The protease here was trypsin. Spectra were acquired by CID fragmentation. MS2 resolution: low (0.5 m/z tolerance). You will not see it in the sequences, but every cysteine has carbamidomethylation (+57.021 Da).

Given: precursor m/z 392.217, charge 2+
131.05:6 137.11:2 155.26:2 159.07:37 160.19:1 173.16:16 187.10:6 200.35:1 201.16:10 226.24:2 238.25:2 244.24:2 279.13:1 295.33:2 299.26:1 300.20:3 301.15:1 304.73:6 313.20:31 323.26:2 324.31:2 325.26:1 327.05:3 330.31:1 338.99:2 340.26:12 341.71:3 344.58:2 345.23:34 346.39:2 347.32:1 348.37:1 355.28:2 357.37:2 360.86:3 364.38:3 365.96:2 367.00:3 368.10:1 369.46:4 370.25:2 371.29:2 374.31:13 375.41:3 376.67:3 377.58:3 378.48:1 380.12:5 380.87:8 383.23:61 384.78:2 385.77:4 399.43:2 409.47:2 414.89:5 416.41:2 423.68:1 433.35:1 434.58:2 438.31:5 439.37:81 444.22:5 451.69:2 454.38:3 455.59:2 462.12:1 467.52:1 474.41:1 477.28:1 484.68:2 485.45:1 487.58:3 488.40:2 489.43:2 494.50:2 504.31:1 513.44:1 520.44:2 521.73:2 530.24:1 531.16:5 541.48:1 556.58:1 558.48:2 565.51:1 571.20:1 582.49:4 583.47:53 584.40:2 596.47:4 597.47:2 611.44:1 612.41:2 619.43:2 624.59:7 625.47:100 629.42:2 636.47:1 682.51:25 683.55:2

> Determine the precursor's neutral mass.
782.419 Da; that is (m/z − 1.00728) times 2.

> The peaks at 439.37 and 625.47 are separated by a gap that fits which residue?
For a gap of 186.10, the match is tryptophan (W), with residue mass 186.08.

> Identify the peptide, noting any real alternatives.
TGWVNAK[Label:13C(6)15N(2)]
Match confidence: 0.99
Other candidates: none

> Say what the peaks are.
{"226.24": "y2", "340.26": "y3", "439.37": "y4", "625.47": "y5", "313.20": "y5²⁺", "682.51": "y6", "345.23": "b3", "444.22": "b4", "629.42": "b6", "131.05": "a2", "383.23": "prec-H2O²⁺", "683.55": "y6 isotope"}